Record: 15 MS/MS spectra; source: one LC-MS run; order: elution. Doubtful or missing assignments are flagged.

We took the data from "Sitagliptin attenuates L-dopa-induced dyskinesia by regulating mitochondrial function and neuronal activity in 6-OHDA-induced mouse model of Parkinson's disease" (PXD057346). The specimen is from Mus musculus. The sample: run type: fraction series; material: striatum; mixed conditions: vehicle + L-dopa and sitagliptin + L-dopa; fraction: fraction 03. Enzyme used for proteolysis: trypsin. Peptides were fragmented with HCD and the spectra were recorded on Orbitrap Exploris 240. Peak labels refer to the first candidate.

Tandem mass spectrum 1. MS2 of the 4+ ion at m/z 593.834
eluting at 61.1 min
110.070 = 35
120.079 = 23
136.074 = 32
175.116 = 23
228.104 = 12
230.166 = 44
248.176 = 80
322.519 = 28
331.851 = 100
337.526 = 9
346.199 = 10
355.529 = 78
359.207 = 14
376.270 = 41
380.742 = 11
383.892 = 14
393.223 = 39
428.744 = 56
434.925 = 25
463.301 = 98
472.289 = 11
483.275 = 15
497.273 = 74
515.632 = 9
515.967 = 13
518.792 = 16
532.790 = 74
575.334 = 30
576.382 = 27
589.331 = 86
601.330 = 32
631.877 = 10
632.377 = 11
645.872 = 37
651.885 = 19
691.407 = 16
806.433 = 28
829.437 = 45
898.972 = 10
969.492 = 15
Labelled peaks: 331.851 is b5³⁺, 463.301 is y2, 589.331 is b7²⁺, 355.529 is b6³⁺, 497.273 is b5²⁺, 532.790 is b6²⁺, 428.744 is b4²⁺, 230.166 is tag ion, 376.270 is y1, 393.223 is b7³⁺, 645.872 is b8²⁺, 110.070 is imm H, 136.074 is imm Y, 806.433 is y5, 576.382 is y3, 691.407 is y4, 969.492 is y6, 898.972 is b12²⁺
Rank 1: (+229.16)-DN(-17.03)GK(+229.16)HALIIYDDLSK(+229.16)
Est. probability: 70%
Observed mass: 2371.307 Da

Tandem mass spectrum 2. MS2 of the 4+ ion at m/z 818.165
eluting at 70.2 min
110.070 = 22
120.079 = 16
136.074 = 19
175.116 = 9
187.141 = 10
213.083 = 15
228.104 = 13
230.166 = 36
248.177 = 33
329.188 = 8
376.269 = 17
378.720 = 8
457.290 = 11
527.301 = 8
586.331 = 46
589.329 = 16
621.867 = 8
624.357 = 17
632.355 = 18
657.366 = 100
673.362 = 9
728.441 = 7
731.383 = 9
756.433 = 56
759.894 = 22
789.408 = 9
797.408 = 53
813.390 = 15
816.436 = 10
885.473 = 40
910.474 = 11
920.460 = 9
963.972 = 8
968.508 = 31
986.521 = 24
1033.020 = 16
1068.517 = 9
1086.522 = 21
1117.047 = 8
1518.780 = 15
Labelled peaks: 657.366 is b5, 756.433 is b6, 586.331 is b4, 885.473 is b7, 230.166 is tag ion, 175.116 is y1, 963.972 is b17-NH3²⁺, 728.441 is a6
Rank 1: (+229.16)-LGEGAVEGSM(+15.99)RVSPSIQPQPQSQPTSLSR as its M+1 isotope
Est. probability: 55%
Observed mass: 3268.631 Da (M+1 peak)

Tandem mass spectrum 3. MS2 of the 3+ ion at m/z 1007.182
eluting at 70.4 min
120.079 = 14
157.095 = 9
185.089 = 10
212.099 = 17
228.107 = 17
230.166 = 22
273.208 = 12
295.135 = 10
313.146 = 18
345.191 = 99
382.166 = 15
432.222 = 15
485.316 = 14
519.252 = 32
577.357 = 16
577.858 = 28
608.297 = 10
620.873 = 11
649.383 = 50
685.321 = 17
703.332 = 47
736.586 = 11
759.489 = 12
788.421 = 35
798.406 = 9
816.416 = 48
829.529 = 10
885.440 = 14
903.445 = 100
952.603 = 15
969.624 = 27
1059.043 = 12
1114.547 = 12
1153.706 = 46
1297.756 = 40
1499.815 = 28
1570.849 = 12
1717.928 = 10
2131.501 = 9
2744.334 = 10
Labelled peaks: 903.445 is b7, 345.191 is b1, 649.383 is y11²⁺, 816.416 is b6, 703.332 is b5, 1153.706 is y9, 1297.756 is y11, 788.421 is a6, 519.252 is b3, 1499.815 is y13, 969.624 is y7, 230.166 is tag ion, 313.146 is int. PNT, 212.099 is int. PN, 685.321 is b5-H2O, 577.357 is y9²⁺, 952.603 is y7-NH3, 432.222 is b2, 485.316 is y7²⁺, 885.440 is b7-H2O, 120.079 is imm F, 759.489 is y5, 1570.849 is y14, 1114.547 is b9, 1059.043 is y19²⁺, 620.873 is y10²⁺, 295.135 is int. PNT-H2O, 1717.928 is y15, 185.089 is int. SP, 157.095 is int. SP-CO, 798.406 is b6-H2O
Rank 1: (+229.16)-N(+0.98)SSPSISPNTSFASDGSPSPLGGIK(+229.16)R
Est. probability: 99%
Mods: a TMT 6/10/11-plex tag on the N-terminus, deamidation on N1 and a TMT 6/10/11-plex tag on K25; Formula: C124[13C]8H213N33[15N]2O45; Calculated mass: 3018.5664 Da; Backbone bonds with an ion: 15 of 25; Observed mass: 3018.524 Da; Order not shown by the fragments: P4-S5, P8-N9, T10-S11, S14-D15, P18-S19, P20-L21, G22-R26

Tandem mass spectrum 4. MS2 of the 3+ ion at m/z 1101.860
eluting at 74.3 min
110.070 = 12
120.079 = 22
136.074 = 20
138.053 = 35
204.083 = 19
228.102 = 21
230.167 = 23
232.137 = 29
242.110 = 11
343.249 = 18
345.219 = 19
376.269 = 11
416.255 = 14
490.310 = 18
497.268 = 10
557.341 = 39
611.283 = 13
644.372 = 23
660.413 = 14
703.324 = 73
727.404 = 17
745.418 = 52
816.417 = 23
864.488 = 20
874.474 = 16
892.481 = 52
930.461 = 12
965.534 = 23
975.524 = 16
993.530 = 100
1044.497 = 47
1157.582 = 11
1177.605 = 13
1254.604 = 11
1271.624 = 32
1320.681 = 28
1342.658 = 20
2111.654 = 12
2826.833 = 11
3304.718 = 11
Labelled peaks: 993.530 is b7, 745.418 is b5, 892.481 is b6, 1044.497 is y10, 557.341 is b3, 1271.624 is y12, 232.137 is y2, 230.167 is tag ion, 644.372 is b4, 965.534 is a7, 816.417 is y8, 120.079 is imm F, 136.074 is imm Y, 864.488 is a6, 1342.658 is y13, 345.219 is y3, 343.249 is b1, 727.404 is b5-H2O, 975.524 is b7-H2O, 874.474 is b6-H2O, 416.255 is y4, 1177.605 is b9, 930.461 is y9, 1254.604 is y12-NH3, 1157.582 is y11
Rank 1: (+229.16)-LVDSTFTPSSYSSTGSNANINNANNTALGR as its M+1 isotope
Est. probability: 85%
Mods: a TMT 6/10/11-plex tag on the N-terminus; Formula: C135[13C]4H221N40[15N]O52; Calculated mass: 3301.6014 Da; Backbone bonds with an ion: 16 of 29; Observed mass: 3302.558 Da (M+1 peak); Order not shown by the fragments: V2-D3, P8-S9, S10-N17, A23-T26, G29-R30

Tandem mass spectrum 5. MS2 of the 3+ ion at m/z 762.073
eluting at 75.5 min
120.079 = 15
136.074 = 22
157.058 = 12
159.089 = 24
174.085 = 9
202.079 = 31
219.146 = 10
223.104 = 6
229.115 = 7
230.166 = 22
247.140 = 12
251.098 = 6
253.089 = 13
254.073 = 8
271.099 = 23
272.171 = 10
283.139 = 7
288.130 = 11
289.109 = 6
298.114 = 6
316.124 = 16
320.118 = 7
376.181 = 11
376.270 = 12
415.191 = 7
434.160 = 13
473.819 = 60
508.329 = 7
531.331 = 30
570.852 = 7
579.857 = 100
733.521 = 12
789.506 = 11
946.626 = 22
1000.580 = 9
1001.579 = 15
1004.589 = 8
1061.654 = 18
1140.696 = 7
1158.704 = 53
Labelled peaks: 376.270 is y1
Rank 1: (+229.16)-EGTRTGAEC(+57.02)K(+229.16)QTMK(+229.16)
Est. probability: 30%
Observed mass: 2283.197 Da

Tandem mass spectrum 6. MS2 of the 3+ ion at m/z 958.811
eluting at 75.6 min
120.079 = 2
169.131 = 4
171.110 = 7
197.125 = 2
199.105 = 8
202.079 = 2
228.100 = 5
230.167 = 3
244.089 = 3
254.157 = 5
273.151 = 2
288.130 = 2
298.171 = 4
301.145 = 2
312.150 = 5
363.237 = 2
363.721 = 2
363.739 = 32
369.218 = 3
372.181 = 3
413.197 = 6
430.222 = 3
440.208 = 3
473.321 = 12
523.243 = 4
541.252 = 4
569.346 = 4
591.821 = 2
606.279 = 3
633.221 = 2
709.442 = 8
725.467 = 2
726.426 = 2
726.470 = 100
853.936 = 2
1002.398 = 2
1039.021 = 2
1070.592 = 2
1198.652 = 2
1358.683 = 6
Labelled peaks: 726.470 is y4, 363.739 is y4²⁺, 473.321 is y2, 709.442 is y4-NH3, 199.105 is b2, 171.110 is a2, 413.197 is b4, 1358.683 is y10, 254.157 is int. PR, 312.150 is int. PVD, 523.243 is b5-H2O, 169.131 is int. PV-CO, 298.171 is b3, 541.252 is b5, 244.089 is int. DQ, 440.208 is int. PVDQ, 230.167 is tag ion, 197.125 is int. PV, 120.079 is imm F, 1198.652 is y9, 1039.021 is y18²⁺, 1070.592 is y8, 301.145 is int. QAT, 202.079 is int. SGG
Rank 1: TPVDQTGVSGGVASFIC(+57.02)QATGDPRPK(+229.16)
Est. probability: 90%
Mods: carbamidomethylation on C17 and a TMT 6/10/11-plex tag on K26; Formula: C120[13C]4H201N34[15N]O41S; Calculated mass: 2873.4544 Da; Backbone bonds with an ion: 10 of 25; Observed mass: 2873.411 Da; Order not shown by the fragments: T1-P2, T6-V8, S9-I16, A19-D22, P23-R24, P25-K26

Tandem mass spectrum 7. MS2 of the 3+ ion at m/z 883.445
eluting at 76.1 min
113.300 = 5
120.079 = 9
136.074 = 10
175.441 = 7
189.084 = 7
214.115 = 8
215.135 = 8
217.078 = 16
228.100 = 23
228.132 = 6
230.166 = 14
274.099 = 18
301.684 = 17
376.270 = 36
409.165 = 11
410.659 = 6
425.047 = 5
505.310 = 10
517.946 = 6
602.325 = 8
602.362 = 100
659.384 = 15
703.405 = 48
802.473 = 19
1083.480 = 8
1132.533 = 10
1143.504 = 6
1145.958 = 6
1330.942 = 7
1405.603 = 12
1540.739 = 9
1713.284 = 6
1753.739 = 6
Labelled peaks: 602.362 is y3, 703.405 is y4, 376.270 is y1, 802.473 is y5, 274.099 is b3, 301.684 is y3²⁺, 217.078 is b2, 230.166 is tag ion, 1405.603 is b13, 505.310 is y2, 136.074 is imm Y, 120.079 is imm F, 215.135 is int. LT, 214.115 is int. VN, 189.084 is a2, 228.132 is int. NL
Rank 1: SEGYFGM(+15.99)YRGAAVNLTLVTPEK(+229.16)
Est. probability: 90%
Mods: oxidation on M7 and a TMT 6/10/11-plex tag on K22; Formula: C116[13C]4H187N28[15N]O36S; Calculated mass: 2647.3519 Da; Backbone bonds with an ion: 8 of 21; Observed mass: 2647.313 Da; Order not shown by the fragments: S1-E2, Y4-V13, N14-L17

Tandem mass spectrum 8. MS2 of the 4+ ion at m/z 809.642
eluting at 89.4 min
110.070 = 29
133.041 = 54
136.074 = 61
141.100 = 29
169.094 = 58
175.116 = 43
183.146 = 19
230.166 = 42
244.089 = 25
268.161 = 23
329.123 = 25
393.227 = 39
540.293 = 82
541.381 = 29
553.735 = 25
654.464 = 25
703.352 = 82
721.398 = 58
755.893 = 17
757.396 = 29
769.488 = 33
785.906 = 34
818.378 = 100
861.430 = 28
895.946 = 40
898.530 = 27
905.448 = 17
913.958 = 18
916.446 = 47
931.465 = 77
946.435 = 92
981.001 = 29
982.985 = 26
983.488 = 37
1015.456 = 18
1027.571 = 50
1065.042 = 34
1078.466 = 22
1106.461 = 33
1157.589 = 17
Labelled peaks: 818.378 is b4, 946.435 is b5, 703.352 is b3, 540.293 is b2, 931.465 is y16²⁺, 136.074 is imm Y, 169.094 is int. PA, 721.398 is y5, 133.041 is imm C(cam), 916.446 is y7-NH3, 175.116 is y1, 230.166 is tag ion, 895.946 is y15²⁺, 393.227 is b1, 1065.042 is y19²⁺, 785.906 is y13²⁺, 1106.461 is b6, 757.396 is y12²⁺, 981.001 is y17²⁺, 141.100 is int. PA-CO, 244.089 is int. DQ, 329.123 is int. C(+57.02)PA, 268.161 is int. PAV, 1078.466 is a6, 1157.589 is y9-NH3
Rank 1: (+229.16)-YFYDQC(+57.02)PAVAGYGPIEQLPDYNRIR as its M+1 isotope
Est. probability: 99%
Mods: a TMT 6/10/11-plex tag on the N-terminus and carbamidomethylation on C6; Formula: C145[13C]4H217N36[15N]O42S; Calculated mass: 3233.5807 Da; Backbone bonds with an ion: 13 of 24; Observed mass: 3234.539 Da (M+1 peak); Order not shown by the fragments: P7-A8, G11-Y12, P14-D20, Y21-I24

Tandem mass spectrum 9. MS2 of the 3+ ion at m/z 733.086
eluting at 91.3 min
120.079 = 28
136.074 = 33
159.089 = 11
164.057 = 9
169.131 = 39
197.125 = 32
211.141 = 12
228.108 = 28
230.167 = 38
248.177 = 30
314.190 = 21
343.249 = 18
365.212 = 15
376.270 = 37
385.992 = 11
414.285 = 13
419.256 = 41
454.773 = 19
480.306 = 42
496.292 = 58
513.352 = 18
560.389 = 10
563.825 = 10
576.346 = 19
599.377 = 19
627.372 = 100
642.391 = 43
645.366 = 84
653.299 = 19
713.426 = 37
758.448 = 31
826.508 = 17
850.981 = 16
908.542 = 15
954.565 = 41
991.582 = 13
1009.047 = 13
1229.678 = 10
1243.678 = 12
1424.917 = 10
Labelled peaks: 627.372 is b3, 645.366 is y4, 496.292 is b7-H2O²⁺, 480.306 is b2, 419.256 is b5²⁺, 954.565 is y7, 169.131 is int. PV-CO, 230.167 is tag ion, 376.270 is y1, 136.074 is imm Y, 197.125 is int. PV, 758.448 is y5, 120.079 is imm F, 314.190 is b3²⁺, 599.377 is a3, 576.346 is y3, 454.773 is b6²⁺, 343.249 is b1, 908.542 is b6, 991.582 is b7-H2O, 211.141 is int. PL, 1243.678 is b9
Rank 1: (+229.16)-IHFPLATYAPVIS(-18.01)AEK(+229.16)
Est. probability: 90%
Mods: a TMT 6/10/11-plex tag on the N-terminus, dehydration on S13 and a TMT 6/10/11-plex tag on K16; Formula: C100[13C]8H167N21[15N]2O25; Calculated mass: 2196.2713 Da; Backbone bonds with an ion: 10 of 15; Observed mass: 2196.236 Da; Order not shown by the fragments: P4-L5, T7-A9, P10-V11, A14-E15

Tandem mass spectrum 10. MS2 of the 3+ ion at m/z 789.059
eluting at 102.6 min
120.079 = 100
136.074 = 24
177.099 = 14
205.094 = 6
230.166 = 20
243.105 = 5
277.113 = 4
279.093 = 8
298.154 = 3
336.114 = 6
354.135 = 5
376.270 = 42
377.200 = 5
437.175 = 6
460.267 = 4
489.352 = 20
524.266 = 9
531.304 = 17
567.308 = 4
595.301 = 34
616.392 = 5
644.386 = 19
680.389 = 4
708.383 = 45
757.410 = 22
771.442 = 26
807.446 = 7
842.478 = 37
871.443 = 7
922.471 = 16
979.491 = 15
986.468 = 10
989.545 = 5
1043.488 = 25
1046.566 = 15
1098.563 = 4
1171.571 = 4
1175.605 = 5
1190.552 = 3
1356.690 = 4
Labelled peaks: 120.079 is imm F, 708.383 is b4, 376.270 is y1, 842.478 is y6, 595.301 is b3, 771.442 is y5, 1043.488 is b7, 136.074 is imm Y, 230.166 is tag ion, 489.352 is y2, 644.386 is b4-CH4SO, 531.304 is b3-CH4SO, 922.471 is b6-CH4SO, 1046.566 is y8, 979.491 is b7-CH4SO, 177.099 is int. GF-CO, 986.468 is b6, 524.266 is b2, 279.093 is int. YD, 807.446 is b5-CH4SO, 871.443 is b5, 336.114 is int. YDG, 205.094 is int. GF, 377.200 is b1, 354.135 is int. AN(-17.03)GQ, 989.545 is y7, 1175.605 is y9, 567.308 is a3, 680.389 is a4, 277.113 is int. FE, 460.267 is b2-CH4SO, 1190.552 is b8
Rank 1: (+229.16)-M(+15.99)FAIYDGFEGFAN(-17.03)GQIK(+229.16)
Est. probability: 50%
Other contenders: (+229.16)-M(+15.99)FAIYDGFEGFANGQ(-17.03)IK(+229.16), probability 20%
The fragments leave the site open.
Observed mass: 2364.155 Da

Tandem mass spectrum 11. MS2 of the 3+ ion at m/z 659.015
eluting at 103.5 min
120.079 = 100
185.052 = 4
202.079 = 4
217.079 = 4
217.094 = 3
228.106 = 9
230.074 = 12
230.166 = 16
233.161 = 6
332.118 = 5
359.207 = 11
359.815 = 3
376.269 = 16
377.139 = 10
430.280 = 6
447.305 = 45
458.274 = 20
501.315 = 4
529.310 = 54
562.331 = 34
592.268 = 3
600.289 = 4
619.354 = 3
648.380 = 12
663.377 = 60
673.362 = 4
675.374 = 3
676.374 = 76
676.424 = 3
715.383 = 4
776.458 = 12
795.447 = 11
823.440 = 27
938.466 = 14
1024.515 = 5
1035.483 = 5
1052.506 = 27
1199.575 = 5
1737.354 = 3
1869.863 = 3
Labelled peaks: 120.079 is imm F, 676.374 is b4, 663.377 is y4, 529.310 is b3, 447.305 is y2, 562.331 is y3, 823.440 is b5, 1052.506 is b7, 458.274 is b2, 230.166 is tag ion, 376.269 is y1, 938.466 is b6, 648.380 is a4, 776.458 is y5, 230.074 is int. N(+0.98)N, 795.447 is a5, 359.207 is b1, 377.139 is int. FN(+0.98)N, 430.280 is a2, 1035.483 is b7-NH3, 1024.515 is a7, 1199.575 is b8, 217.079 is int. TD, 501.315 is a3, 202.079 is int. N(+0.98)N-CO
Rank 1: (+229.16)-EVAFFN(+0.98)NFLTDAK(+229.16)
Est. probability: 95%
Mods: a TMT 6/10/11-plex tag on the N-terminus, deamidation on N6 and a TMT 6/10/11-plex tag on K13; Formula: C87[13C]8H141N17[15N]2O26; Calculated mass: 1974.0504 Da; Backbone bonds with an ion: 12 of 12; Observed mass: 1974.023 Da; Order not shown by the fragments: none

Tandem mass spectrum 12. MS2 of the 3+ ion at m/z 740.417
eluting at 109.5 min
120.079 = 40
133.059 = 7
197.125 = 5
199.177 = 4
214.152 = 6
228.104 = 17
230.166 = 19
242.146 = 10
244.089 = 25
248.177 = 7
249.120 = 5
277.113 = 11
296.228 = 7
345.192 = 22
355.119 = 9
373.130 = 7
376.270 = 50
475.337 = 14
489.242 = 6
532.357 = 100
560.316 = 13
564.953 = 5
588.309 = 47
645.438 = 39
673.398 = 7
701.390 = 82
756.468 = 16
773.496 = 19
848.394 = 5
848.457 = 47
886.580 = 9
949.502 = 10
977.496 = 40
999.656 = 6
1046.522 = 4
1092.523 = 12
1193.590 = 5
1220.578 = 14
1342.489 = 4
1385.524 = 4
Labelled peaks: 532.357 is y3, 701.390 is b5, 376.270 is y1, 588.309 is b4, 848.457 is b6, 120.079 is imm F, 977.496 is b7, 645.438 is y4, 244.089 is int. N(+0.98)Q, 345.192 is b1, 230.166 is tag ion, 773.496 is y5, 756.468 is y5-NH3, 475.337 is y2, 1220.578 is b9, 560.316 is a4, 1092.523 is b8, 277.113 is int. FE, 242.146 is int. QL, 949.502 is a7, 886.580 is y6, 355.119 is int. EN(+0.98)Q-H2O, 673.398 is a5, 373.130 is int. EN(+0.98)Q, 214.152 is int. QL-CO, 489.242 is b3, 999.656 is y7, 249.120 is int. FE-CO
Rank 1: (+229.16)-N(+0.98)SGVLFEN(+0.98)QLLQIGVK(+229.16)
Est. probability: 95%
Mods: a TMT 6/10/11-plex tag on the N-terminus, deamidation on N1, deamidation on N8 and a TMT 6/10/11-plex tag on K16; Formula: C95[13C]8H169N21[15N]2O30; Calculated mass: 2218.2615 Da; Backbone bonds with an ion: 14 of 15; Observed mass: 2218.229 Da; Order not shown by the fragments: S2-G3

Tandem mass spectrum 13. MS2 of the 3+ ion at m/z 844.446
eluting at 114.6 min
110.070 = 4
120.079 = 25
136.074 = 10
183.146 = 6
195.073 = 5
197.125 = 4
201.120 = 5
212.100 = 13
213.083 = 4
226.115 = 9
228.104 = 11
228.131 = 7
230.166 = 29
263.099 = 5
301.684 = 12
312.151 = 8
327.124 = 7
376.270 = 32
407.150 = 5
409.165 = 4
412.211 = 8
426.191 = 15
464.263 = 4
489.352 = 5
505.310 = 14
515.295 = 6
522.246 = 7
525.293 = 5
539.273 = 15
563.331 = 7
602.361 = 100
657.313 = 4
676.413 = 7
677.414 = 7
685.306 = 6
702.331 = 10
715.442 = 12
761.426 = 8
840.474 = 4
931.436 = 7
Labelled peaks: 602.361 is y3, 376.270 is y1, 230.166 is tag ion, 120.079 is imm F, 539.273 is b5, 426.191 is b4, 505.310 is y2, 212.100 is b2, 301.684 is y3²⁺, 715.442 is y4, 136.074 is imm Y, 702.331 is b6, 412.211 is int. PSLN, 312.151 is int. PDV, 522.246 is b5-NH3, 228.131 is int. LN, 327.124 is b3, 685.306 is b6-NH3, 525.293 is int. PSLNI, 263.099 is int. FD, 195.073 is b2-NH3, 201.120 is int. SL, 407.150 is int. GSFD, 213.083 is int. PD, 409.165 is b4-NH3
Rank 1: NPDVLYPSLNIGSFDLAIPEK(+229.16)
Est. probability: 90%
Mods: a TMT 6/10/11-plex tag on K21; Formula: C114[13C]4H184N25[15N]O35; Calculated mass: 2530.3522 Da; Backbone bonds with an ion: 9 of 20; Observed mass: 2530.316 Da; Order not shown by the fragments: N1-P2, P7-A17

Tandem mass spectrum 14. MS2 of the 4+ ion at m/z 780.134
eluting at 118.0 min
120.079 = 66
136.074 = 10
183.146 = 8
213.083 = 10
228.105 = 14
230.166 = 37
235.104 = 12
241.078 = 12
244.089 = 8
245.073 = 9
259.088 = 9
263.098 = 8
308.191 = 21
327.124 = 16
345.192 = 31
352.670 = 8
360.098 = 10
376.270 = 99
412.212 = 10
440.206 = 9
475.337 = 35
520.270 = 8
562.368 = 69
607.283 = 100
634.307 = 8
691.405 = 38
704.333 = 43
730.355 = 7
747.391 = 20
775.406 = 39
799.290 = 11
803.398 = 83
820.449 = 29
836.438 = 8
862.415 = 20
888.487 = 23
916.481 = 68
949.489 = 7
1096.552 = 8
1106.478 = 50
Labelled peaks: 607.283 is b3, 376.270 is y1, 803.398 is b5, 562.368 is y3, 916.481 is b6, 120.079 is imm F, 704.333 is b4, 775.406 is a5, 691.405 is y4, 230.166 is tag ion, 475.337 is y2, 345.192 is b1, 820.449 is y5, 888.487 is a6, 308.191 is int. LPP, 327.124 is int. PDN, 241.078 is int. EE-H2O, 235.104 is int. FD-CO, 213.083 is int. DP, 360.098 is int. DED, 245.073 is int. DE, 440.206 is int. LPDN, 259.088 is int. EE, 1096.552 is y7, 520.270 is int. PPLPD, 263.098 is int. FD, 634.307 is int. PPLPDN, 949.489 is y6
Rank 1: (+229.16)-N(+0.98)FDPVLPPLPDNIDEDFEEESVK(+229.16)
Est. probability: 99%
Mods: a TMT 6/10/11-plex tag on the N-terminus, deamidation on N1 and a TMT 6/10/11-plex tag on K23; Formula: C135[13C]8H215N27[15N]2O48; Calculated mass: 3116.5483 Da; Backbone bonds with an ion: 12 of 22; Observed mass: 3116.507 Da; Order not shown by the fragments: F2-D3, P7-D16

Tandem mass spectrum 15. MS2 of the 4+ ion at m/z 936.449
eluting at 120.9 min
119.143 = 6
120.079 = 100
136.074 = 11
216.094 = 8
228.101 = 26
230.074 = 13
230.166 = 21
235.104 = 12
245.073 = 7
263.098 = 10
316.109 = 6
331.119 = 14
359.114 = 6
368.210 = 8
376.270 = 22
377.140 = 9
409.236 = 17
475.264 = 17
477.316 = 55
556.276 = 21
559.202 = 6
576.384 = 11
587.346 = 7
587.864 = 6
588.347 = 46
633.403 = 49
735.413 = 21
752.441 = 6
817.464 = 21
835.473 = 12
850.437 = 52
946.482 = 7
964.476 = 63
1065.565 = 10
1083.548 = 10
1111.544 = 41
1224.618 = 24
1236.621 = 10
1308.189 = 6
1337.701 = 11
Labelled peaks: 120.079 is imm F, 964.476 is b7, 477.316 is y2, 850.437 is b6, 633.403 is y4, 588.347 is b4, 1111.544 is b8, 1224.618 is b9, 376.270 is y1, 735.413 is b5, 817.464 is y5-H2O, 230.166 is tag ion, 409.236 is y5-H2O²⁺, 475.264 is b3, 331.119 is int. TND, 230.074 is int. DN, 835.473 is y5, 235.104 is int. AY, 1337.701 is b10, 136.074 is imm Y, 576.384 is y3, 1236.621 is y9, 1083.548 is a8, 263.098 is int. FD, 1065.565 is y7, 377.140 is int. FDN, 216.094 is int. TN, 245.073 is int. DE, 359.114 is int. NDE, 316.109 is int. DEA
Rank 1: (+229.16)-SGTIFDNFLITNDEAYAEEFGNETW(+15.99)GVTK(+229.16)
Est. probability: 40%
Observed mass: 3741.767 Da